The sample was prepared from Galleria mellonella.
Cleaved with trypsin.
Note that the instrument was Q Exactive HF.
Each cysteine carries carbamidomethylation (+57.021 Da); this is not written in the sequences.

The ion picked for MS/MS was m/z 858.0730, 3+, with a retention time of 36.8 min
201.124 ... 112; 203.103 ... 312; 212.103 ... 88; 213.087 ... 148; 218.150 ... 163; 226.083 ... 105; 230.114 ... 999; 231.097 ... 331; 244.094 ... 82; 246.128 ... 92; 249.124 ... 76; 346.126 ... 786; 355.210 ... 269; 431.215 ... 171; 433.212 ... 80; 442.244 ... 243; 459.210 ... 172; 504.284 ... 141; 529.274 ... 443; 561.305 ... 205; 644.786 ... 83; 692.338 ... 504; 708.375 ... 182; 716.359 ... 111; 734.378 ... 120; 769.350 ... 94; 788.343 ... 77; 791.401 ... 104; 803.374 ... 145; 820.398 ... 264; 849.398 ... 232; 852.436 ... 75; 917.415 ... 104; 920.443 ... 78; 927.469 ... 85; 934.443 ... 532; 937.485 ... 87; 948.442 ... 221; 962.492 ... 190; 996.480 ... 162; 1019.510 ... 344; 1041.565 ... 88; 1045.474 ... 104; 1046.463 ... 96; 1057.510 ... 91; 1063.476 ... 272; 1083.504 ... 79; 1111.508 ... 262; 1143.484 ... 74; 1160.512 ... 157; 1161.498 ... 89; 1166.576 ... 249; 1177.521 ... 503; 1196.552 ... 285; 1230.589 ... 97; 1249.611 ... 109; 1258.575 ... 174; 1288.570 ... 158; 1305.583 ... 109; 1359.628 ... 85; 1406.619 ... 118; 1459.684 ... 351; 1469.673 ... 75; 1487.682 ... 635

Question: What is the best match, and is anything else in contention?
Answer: TEDIKFDIGFTQNENQYSSHAK
Certainty: 99%

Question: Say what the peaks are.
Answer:
230.114: int. TQ
346.126: b3
934.443: y8
692.338: y6
1177.521: y10
529.274: y5
1019.510: b9
231.097: b2
203.103: a2
1063.476: y9
355.210: y3
820.398: y7
1166.576: b10
442.244: y4
849.398: b7
962.492: b8
459.210: b4
431.215: a4
218.150: y2
1288.570: y11-NH3
1160.512: y10-NH3
213.087: b2-H2O
803.374: y7-NH3
504.284: int. DIKF
734.378: b6
1406.619: y12
201.124: y2-NH3
716.359: b6-H2O
1249.611: b11-H2O
1305.583: y11
226.083: int. NE-H2O
917.415: y8-NH3
1045.474: y9-H2O
1046.463: y9-NH3
1057.510: y18++
212.103: int. TQ-H2O
644.786: y11-NH3++
244.094: int. NE
433.212: int. FDIG
249.124: int. FT

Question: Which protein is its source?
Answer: Apolipophorin isoform X1 (LOC113521068, A0A6J1X726), residues 1375 to 1396.